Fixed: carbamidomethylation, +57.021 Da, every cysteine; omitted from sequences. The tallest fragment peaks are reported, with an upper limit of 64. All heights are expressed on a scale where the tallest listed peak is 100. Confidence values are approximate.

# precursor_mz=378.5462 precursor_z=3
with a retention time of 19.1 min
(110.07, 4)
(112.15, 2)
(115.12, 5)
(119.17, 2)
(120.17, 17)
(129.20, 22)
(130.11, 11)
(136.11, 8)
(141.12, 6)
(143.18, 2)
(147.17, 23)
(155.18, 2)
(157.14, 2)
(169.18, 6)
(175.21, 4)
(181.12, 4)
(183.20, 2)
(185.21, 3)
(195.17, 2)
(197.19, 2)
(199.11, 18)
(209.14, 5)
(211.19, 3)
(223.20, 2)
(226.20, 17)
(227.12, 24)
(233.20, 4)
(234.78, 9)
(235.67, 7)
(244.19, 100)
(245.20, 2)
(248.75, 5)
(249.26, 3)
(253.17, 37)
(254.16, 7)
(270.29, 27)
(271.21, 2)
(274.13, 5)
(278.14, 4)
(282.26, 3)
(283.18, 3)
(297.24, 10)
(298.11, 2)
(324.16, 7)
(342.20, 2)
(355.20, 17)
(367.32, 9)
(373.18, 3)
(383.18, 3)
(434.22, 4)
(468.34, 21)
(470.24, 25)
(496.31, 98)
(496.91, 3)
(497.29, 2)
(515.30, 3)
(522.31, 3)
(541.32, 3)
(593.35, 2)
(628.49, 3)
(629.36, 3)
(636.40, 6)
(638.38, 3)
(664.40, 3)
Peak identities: {"y1-H2O": 129.20, "y1": 147.17, "y2-H2O": 226.20, "y2": 244.19, "b2-NH3": 253.17, "b2": 270.29, "b5 2+": 297.24, "y3-H2O": 355.20, "b3": 367.32, "a4": 468.34, "y4": 470.24, "b4": 496.31, "y5": 541.32, "b5": 593.35, "y6": 638.38, "b6": 664.40}
ID: LRPEPAPEPK
Estimated confidence: near certain
Formula: C51H84N14O15; Calculated monoisotopic mass: 1132.6241 Da; Precursor mass error: -6.4 ppm; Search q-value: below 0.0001; Protein match: Uncharacterized protein (AB1Y20_003643, A0AB34J7N9); Organism: Prymnesium parvum; Measured neutral mass: 1132.617 Da

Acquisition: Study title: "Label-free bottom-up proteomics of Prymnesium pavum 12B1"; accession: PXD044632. The sample comes from Prymnesium parvum. Recorded for this sample: strain: 12B1; material: lyophilized cell pellet; extract: tryptic peptides (urea/SDS lysate). Proteins were subjected to digestion with trypsin. Instrument = Orbitrap Fusion; fragmentation = HCD. Fragment tolerance: 0.5 m/z.